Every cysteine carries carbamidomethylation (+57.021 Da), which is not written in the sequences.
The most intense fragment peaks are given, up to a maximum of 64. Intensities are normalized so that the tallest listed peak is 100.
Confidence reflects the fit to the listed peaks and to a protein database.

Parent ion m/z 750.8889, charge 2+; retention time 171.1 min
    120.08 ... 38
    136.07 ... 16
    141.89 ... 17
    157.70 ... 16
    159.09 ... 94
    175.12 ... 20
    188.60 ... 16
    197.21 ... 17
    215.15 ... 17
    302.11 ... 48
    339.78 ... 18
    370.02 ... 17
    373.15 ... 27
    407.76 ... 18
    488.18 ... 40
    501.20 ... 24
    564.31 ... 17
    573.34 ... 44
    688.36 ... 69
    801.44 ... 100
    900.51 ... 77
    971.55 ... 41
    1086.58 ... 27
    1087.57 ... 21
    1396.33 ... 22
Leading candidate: IDWDAVIDAEVVR, secure
PTMs: none
Chemical formula: C67H105N17O22
Precursor error: +0.8 ppm
Bond coverage: 7 of 12
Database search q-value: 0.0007
Source protein: LHC-related protein (LOC112291867, A9SHE3)
Position in protein: 244-256
Observed mass: 1499.763 Da
Residues whose order the peaks leave open: I1-W3, A9-V12
What each peak is: y1+ +R (175.12), y5+ (573.34), y6+ +D (688.36), y7+ +I (801.44), y8+ +V (900.51), y9+ +A (971.55), y10+ +D (1086.58), DW internal (302.11), WDA internal (373.15), DWDA internal (488.18), imm. W (159.09)

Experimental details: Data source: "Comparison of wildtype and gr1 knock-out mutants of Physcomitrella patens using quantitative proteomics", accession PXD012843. Origin (species): Physcomitrium patens. Sample conditions: material: protonema; treatment: high light; time: 1 h; mixed genotypes: wild type background (plastid roGFP2 sensor line) and gr1 knockout. Proteolysis: trypsin. Instrument: Q Exactive, HCD.